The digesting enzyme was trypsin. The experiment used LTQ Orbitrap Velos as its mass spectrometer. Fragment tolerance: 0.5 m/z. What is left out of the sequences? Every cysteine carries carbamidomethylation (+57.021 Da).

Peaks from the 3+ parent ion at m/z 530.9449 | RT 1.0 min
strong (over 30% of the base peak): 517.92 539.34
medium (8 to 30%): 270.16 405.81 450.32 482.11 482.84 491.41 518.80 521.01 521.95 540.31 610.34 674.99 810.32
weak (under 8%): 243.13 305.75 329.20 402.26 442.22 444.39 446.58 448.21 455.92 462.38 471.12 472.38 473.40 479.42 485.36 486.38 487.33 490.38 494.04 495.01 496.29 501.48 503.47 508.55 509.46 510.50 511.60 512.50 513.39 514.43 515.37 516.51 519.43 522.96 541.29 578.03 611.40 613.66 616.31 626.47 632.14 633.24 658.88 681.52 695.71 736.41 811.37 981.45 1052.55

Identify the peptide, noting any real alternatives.
ELPPPASMSAAPLPGR
Confidence: secure, 99%

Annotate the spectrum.
243.13 (b2), 270.16 (y5++), 329.20 (y3), 442.22 (y4), 450.32 (y9++), 482.11 (b10-H2O++), 491.41 (b10++), 517.92 (b11-H2O++), 539.34 (y5), 540.31 (y5 isotope), 578.03 (y12++), 610.34 (y6), 611.40 (y6 isotope), 626.47 (y13++), 674.99 (y14++), 681.52 (y7), 981.45 (b10), 1052.55 (b11)

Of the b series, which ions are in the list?
b2, b10 and b11.

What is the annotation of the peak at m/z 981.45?
For m/z 981.45, the assignment is b10: the first 10 residues (ELPPPASMSA), charge 1+.